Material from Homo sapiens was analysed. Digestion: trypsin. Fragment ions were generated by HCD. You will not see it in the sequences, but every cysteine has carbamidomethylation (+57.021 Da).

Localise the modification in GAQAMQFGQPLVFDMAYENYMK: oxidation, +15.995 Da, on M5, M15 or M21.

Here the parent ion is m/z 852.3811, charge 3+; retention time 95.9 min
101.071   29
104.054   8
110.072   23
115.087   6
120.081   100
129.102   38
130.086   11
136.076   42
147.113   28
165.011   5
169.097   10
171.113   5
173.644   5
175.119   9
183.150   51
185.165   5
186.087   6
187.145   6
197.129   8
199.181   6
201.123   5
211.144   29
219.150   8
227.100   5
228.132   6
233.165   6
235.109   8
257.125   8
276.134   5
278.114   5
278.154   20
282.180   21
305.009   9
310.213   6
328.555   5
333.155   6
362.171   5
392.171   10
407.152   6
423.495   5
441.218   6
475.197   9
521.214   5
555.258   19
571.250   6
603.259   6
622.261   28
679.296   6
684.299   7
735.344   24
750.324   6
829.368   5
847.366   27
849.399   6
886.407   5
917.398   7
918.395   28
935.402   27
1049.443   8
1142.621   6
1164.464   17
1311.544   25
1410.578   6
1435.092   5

The site of modification is M5; the peptide is GAQAM(ox)QFGQPLVFDMAYENYMK. The ions b9 at 935.402, y9 at 1164.464 and y10 at 1311.544 fit M5 and not M15. ion(s): y6 at 847.366, y7 at 918.395 and b9 at 935.402 | fits: M5 | does not fit: M21.

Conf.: probable
Assigned peaks: {"101.071": "a2", "104.054": "imm. M", "120.081": "imm. F", "129.102": "y1-18", "130.086": "y1-17", "136.076": "imm. Y", "147.113": "y1", "183.150": "int PL-28", "186.087": "int GQ", "211.144": "int PL", "235.109": "int AY", "257.125": "b3", "276.134": "int QF", "278.114": "int NY", "278.154": "y2", "310.213": "int PLV", "333.155": "int QFG", "362.171": "int VFD", "441.218": "y3", "475.197": "b5", "555.258": "y4", "603.259": "b6", "684.299": "y5", "750.324": "b7", "847.366": "y6", "917.398": "b9-18", "918.395": "y7", "935.402": "b9", "1049.443": "y8", "1164.464": "y9", "1311.544": "y10"}